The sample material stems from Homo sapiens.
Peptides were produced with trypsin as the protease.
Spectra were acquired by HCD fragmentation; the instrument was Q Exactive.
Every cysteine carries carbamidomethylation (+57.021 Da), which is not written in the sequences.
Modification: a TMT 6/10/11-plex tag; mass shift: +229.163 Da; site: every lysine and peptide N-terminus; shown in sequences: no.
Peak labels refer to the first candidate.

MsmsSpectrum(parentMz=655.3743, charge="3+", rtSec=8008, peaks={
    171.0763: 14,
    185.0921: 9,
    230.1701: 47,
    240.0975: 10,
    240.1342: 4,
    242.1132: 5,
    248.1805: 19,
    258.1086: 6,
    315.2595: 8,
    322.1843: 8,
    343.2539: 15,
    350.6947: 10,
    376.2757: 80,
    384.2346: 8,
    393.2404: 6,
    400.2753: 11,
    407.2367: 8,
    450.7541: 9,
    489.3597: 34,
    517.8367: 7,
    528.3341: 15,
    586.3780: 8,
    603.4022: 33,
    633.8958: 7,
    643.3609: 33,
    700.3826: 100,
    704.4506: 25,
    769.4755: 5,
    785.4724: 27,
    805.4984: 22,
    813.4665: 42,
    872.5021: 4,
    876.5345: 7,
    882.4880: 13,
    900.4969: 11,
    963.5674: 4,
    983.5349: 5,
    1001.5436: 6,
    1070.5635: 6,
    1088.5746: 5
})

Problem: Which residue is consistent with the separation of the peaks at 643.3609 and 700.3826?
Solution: A difference of 57.0217 is observed; it matches glycine (G), residue mass 57.0215.

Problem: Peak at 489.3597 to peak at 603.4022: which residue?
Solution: gap=114.0425; residue=asparagine (N); residue mass=114.0429

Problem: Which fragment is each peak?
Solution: y1 +K (376.2757), y2 +L (489.3597), y3 +N (603.4022), y4 +T (704.4506), y5 +T (805.4984), y6 +A (876.5345), y7 +S (963.5674), b1 +I (343.2539), b2 +G (400.2753), b3 +Q (528.3341), b4 +D (643.3609), b5 +G (700.3826), b6 +I (813.4665), b7 +S (900.4969), b8 +T (1001.5436), b9 +S (1088.5746), y3-NH3 (586.3780), b7-H2O (882.4880), b8-H2O (983.5349), b9-H2O (1070.5635), a1 (315.2595), a6 (785.4724), a7 (872.5021), cleaved tag (230.1701)

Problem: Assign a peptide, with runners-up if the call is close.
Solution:
1. IGQDGISTSATTNLK [0.99]

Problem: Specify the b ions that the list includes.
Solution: b1, b2, b3, b4, b5, b6, b7, b8 and b9.

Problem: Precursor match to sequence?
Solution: Taking 655.3737 as the calculated m/z, the error equals +1.0 ppm.

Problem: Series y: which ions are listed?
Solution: y1, y2, y3, y4, y5, y6 and y7.

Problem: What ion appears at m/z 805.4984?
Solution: The m/z 805.4984 peak is y5, meaning the last 5 residues (TTNLK), charge 1+.